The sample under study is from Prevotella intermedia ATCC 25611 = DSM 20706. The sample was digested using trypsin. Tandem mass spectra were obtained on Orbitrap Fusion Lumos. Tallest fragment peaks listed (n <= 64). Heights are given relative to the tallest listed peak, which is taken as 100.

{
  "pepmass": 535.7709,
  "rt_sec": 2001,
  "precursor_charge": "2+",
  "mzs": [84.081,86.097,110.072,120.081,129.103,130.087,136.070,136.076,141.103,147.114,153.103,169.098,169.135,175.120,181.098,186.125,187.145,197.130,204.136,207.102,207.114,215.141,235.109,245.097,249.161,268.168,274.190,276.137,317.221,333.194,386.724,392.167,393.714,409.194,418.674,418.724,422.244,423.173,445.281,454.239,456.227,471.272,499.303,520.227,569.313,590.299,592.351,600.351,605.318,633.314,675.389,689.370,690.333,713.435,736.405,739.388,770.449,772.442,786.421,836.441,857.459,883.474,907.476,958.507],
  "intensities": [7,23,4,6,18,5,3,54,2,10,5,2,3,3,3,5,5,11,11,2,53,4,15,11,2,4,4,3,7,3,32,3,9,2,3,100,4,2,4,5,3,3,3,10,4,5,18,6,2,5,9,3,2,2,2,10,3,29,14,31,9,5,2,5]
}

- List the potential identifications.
  YAPM[Oxidation]FQLGK (99%)

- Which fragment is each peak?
  84.081 Imm-K-NH3 | 86.097 Imm-L/I | 120.081 Imm-F | 129.103 y1-H2O+ | 130.087 y1-NH3+ | 136.076 Imm-Y | 141.103 int AP-CO | 147.114 y1+ | 169.098 int AP | 186.125 y2-H2O+ | 204.136 y2+ | 207.114 a2+ | 235.109 b2+ | 245.097 int PM[Oxidation] | 276.137 int FQ | 317.221 y3+ | 386.724 y7-CH4SO++ | 392.167 int PM[Oxidation]F | 418.724 y7++ | 422.244 y8-CH4SO++ | 423.173 int M[Oxidation]FQ | 445.281 y4+ | 454.239 y8++ | 520.227 int PM[Oxidation]FQ | 592.351 y5+ | 633.314 int PM[Oxidation]FQL | 675.389 y6-CH4SO+ | 690.333 b6-CH4SO+ | 739.388 y6+ | 772.442 y7-CH4SO+ | 836.441 y7+ | 907.476 y8+
Probable co-eluting peptide: ITAPVGAEWK/2 at m/z 536.29, with 215.141 b2+ | 333.194 y2+ | 590.299 y5+ | 689.370 y6+ | 786.421 y7+ | 857.459 y8+ | 958.507 y9+